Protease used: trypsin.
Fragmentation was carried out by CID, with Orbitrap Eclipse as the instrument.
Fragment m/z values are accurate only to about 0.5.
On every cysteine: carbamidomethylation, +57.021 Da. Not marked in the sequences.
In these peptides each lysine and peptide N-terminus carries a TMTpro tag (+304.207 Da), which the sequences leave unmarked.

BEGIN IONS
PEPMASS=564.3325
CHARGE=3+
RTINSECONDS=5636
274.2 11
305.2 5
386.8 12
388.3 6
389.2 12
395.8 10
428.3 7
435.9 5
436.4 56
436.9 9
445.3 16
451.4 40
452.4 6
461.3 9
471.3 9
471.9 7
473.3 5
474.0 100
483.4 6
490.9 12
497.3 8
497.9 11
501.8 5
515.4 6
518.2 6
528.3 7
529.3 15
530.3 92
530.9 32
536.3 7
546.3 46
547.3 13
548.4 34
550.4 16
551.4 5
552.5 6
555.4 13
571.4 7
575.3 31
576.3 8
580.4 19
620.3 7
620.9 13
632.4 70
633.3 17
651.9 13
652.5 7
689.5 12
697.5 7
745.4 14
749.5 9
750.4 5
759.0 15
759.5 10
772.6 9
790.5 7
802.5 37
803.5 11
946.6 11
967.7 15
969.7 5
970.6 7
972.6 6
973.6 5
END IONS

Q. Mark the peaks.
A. y2 +VR = 274.2, y3 +D = 389.2, y4 +W = 575.3, y5 +G = 632.4, y6 +L = 745.4, y7 +G = 802.5, y8²⁺ +V = 451.4, y9²⁺ +T = 501.8, b4 = 689.5, b5 +T = 790.5, b6²⁺ +V = 445.3, b7 +G = 946.6, b7²⁺ = 474.0, b8²⁺ +L = 530.3, b10²⁺ +GW = 651.9, b12²⁺ +DV = 759.0, b5-H2O = 772.6, b6-H2O²⁺ = 436.4, y4 iso1 = 576.3, y5 iso1 = 633.3, y7 iso1 = 803.5

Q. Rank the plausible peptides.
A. LTAVTVGLGWDVR
Probability correct: 99%